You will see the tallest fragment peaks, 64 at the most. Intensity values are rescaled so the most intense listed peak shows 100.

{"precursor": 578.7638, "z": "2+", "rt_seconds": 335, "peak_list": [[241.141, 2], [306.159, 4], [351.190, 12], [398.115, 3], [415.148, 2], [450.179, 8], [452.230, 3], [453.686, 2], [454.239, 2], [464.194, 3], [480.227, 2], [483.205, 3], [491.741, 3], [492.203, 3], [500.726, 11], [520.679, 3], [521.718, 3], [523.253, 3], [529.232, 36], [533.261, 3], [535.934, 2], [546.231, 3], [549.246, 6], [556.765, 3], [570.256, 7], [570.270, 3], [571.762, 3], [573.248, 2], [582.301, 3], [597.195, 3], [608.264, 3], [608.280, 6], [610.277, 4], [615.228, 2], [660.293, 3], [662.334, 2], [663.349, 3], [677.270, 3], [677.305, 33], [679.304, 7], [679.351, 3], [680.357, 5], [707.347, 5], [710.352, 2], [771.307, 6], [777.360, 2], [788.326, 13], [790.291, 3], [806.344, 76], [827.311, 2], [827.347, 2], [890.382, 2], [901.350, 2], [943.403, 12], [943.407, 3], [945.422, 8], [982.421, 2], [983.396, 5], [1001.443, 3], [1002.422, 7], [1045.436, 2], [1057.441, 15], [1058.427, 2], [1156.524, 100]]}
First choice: VGGHEQVC(cam)DR
Match confidence: 0.99
PTMs: carbamidomethylation on C8
Formula: C45H73N17O17S
Precursor mass error: +3.4 ppm
Share of listed intensity explained: 69%
Bond coverage: 8 of 9
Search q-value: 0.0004
Peak annotations: {"y3": 450.179, "y4": 549.246, "y5": 677.305, "y6": 806.344, "y7": 943.403, "y8 2+": 500.726, "y9": 1057.441, "y9 2+": 529.232, "b5": 480.227, "b6": 608.280, "b7": 707.347, "b9": 982.421, "y6-H2O": 788.326, "y8-NH3": 983.396, "y8-NH3 2+": 492.203, "a7": 679.351, "p-NH3 2+": 570.256, "p": 1156.524}

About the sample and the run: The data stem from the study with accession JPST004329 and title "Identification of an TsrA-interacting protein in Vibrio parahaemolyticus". Sample conditions: organism: Vibrio parahaemolyticus; strain: RIMD2210633. The protease here was trypsin.